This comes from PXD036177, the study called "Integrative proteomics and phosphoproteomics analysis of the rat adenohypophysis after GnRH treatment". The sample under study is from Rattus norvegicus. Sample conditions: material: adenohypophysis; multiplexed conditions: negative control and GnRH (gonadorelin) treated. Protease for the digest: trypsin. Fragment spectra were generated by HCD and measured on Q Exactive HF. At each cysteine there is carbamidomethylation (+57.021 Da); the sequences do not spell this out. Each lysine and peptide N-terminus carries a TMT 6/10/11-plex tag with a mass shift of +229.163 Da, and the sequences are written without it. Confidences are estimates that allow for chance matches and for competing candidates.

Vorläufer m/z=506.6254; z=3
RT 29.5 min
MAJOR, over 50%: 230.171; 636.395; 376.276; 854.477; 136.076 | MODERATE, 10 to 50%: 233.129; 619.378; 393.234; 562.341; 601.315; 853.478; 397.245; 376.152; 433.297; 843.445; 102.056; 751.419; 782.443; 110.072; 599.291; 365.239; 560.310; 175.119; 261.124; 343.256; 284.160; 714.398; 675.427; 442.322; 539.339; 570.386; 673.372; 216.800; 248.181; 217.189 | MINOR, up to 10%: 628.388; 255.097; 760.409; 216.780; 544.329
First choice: QENIELGEK
Confidence: almost certain, 98%
Other possibilities: n/a
Mods: only the fixed ones; Calculated mass: 1516.8503 Da; Precursor error: +2.7 ppm; Bonds covered: 5 of 8; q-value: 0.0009; Precursor neutral mass: 1516.854 Da; Order taken from the database: Q1-N3, G7-E8
Peak annotations:
  376.276 y1
  562.341 y3
  675.427 y4
  601.315 b3
  714.398 b4
  843.445 b5
  544.329 y3-H2O
  102.056 imm. E
  230.171 intact tag